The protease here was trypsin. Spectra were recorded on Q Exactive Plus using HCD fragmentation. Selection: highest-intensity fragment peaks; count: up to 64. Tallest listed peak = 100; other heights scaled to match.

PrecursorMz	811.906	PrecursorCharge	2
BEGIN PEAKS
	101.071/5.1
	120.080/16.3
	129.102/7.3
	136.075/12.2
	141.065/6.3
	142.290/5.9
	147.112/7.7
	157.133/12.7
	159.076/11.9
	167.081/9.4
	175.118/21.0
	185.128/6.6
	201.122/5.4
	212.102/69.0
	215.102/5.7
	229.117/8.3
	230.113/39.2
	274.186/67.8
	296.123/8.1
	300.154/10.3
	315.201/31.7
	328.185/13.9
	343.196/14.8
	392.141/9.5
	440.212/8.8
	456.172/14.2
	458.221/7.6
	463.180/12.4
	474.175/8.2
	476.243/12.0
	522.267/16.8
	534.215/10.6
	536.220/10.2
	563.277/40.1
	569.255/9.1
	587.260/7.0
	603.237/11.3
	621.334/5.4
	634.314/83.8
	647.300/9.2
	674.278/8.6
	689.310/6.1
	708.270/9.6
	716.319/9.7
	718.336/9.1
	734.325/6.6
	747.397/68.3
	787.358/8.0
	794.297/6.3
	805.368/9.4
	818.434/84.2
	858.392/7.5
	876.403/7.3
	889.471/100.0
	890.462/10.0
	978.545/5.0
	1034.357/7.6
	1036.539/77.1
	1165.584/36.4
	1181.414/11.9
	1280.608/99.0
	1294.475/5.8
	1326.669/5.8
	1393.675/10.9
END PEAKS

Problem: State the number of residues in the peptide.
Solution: The peptide is 16 residues long.

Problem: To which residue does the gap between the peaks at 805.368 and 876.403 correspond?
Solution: Between the peaks lies a gap of 71.035, matching alanine (A), for which the residue mass is 71.037.

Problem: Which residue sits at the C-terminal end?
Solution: Arginine, written R.

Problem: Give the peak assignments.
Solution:
- 175.118: y1 +R
- 274.186: y2 +V
- 476.243: y4 +SD
- 563.277: y5 +S
- 634.314: y6 +A
- 747.397: y7 +L
- 818.434: y8 +A
- 889.471: y9 +A
- 1036.539: y10 +F
- 1165.584: y11 +E
- 1280.608: y12 +D
- 159.076: b2 +AS
- 230.113: b3 +A
- 343.196: b4 +I
- 458.221: b5 +D
- 587.260: b6 +E
- 805.368: b8 +FA
- 876.403: b9 +A
- 141.065: b2-18
- 212.102: b3-18
- 440.212: b5-18
- 569.255: b6-18
- 716.319: b7-18
- 787.358: b8-18
- 858.392: b9-18
- 315.201: a4
- 157.133: internal AI-28
- 185.128: internal AI
- 201.122: internal ID-28
- 215.102: internal DV
- 229.117: internal ID
- 300.154: internal AID
- 392.141: internal DEF
- 463.180: internal DEFA
- 120.080: F immonium

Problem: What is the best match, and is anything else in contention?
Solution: ASAIDEFAALASSDVR
ID confidence: 0.99
Other candidates: -

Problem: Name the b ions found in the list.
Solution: b2, b3, b4, b5, b6, b8 and b9.

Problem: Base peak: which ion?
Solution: That peak, m/z 889.471, is y9: the last 9 residues (AALASSDVR), charge 1+.

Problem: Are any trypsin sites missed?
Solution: None were missed.